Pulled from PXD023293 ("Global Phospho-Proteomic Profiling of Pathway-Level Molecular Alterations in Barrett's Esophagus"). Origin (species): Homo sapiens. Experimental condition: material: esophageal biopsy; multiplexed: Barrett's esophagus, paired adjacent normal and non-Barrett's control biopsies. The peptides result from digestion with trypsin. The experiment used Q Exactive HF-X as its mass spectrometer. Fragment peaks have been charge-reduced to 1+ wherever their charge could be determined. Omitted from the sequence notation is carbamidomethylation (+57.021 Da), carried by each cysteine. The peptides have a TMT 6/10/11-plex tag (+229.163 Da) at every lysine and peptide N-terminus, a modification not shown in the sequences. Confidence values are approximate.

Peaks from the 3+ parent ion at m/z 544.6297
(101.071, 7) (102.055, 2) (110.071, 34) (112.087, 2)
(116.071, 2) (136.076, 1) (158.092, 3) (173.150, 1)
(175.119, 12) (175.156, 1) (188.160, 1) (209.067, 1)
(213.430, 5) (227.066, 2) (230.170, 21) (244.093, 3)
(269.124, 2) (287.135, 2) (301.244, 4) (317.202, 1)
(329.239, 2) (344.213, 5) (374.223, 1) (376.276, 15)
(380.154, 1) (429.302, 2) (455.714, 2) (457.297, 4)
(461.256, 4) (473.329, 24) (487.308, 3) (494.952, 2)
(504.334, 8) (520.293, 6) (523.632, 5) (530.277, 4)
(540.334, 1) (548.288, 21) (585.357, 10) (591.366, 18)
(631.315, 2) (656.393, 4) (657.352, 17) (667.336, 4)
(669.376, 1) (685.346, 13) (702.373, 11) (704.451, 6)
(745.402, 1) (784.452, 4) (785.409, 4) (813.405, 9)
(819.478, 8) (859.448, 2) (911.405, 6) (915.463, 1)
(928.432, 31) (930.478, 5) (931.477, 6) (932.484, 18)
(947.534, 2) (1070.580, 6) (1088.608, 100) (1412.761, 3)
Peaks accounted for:
376.28 y1 +K
504.33 y2 +Q
591.37 y3 +S
704.45 y4 +L
819.48 y5 +D
947.53 y6 +Q
317.20 b1 +S
374.22 b2 +G
461.26 b3 +S
548.29 b4 +S
685.35 b5 +H
813.41 b6 +Q
928.43 b7 +D
487.31 y2-NH3
344.21 y4-NH3++
530.28 b4-H2O
667.34 b5-H2O
911.41 b7-NH3
455.71 b7-H2O++
520.29 a4
657.35 a5
785.41 a6
101.07 immonium Q
110.07 immonium H
230.17 cleaved tag
Possible identities:
#1 SGSSHQDLSQK, 0.99
PTMs: only the fixed ones | Matched intensity: 49% | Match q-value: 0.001 | Observed mass: 1630.867 Da | Specificity: one end was not made by the enzyme